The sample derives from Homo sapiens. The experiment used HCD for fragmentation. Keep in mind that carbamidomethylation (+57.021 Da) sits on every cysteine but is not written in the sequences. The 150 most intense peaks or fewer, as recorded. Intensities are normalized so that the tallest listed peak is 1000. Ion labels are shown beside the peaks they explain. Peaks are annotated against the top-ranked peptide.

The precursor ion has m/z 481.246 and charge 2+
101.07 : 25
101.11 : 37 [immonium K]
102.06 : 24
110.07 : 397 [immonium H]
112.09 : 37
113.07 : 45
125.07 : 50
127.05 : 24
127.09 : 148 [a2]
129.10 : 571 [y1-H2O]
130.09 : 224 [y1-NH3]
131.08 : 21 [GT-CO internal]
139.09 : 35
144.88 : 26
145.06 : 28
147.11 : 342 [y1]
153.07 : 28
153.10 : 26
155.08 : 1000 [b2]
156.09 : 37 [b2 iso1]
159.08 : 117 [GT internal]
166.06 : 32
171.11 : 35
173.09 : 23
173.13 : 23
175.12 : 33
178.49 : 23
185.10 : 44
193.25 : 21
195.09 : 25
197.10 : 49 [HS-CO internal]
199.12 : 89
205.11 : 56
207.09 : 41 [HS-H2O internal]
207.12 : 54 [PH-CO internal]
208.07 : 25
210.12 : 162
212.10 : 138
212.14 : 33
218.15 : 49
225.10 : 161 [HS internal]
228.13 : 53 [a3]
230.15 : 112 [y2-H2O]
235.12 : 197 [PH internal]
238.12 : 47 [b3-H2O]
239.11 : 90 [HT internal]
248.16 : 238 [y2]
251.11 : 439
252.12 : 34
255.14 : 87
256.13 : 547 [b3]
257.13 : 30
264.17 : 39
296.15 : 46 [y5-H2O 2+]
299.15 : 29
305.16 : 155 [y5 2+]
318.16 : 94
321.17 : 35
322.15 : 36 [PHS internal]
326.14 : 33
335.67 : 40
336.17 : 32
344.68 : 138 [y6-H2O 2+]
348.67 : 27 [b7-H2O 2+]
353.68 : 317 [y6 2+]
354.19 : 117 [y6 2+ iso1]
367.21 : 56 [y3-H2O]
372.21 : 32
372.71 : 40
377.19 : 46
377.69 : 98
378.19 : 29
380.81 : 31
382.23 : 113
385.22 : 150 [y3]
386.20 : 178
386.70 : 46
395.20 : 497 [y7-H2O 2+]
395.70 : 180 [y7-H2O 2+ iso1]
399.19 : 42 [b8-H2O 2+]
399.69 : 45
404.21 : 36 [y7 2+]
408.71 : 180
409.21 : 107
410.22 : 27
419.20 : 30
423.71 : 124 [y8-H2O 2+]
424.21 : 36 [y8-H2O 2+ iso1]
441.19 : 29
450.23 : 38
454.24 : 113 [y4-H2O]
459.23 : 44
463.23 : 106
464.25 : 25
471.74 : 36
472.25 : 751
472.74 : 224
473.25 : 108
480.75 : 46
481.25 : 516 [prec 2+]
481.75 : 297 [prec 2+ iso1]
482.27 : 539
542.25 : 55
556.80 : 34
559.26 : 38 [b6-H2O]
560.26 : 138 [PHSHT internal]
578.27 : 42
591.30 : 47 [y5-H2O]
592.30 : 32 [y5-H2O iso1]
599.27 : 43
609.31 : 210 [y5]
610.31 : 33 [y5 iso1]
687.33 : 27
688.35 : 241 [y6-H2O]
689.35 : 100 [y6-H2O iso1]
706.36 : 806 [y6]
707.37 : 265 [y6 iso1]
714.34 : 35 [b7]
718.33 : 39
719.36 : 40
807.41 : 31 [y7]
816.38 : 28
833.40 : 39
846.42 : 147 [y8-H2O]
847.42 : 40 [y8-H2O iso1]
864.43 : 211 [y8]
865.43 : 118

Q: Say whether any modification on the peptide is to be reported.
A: None to report.

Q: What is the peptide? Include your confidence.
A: PGTPHSHTK [0.99]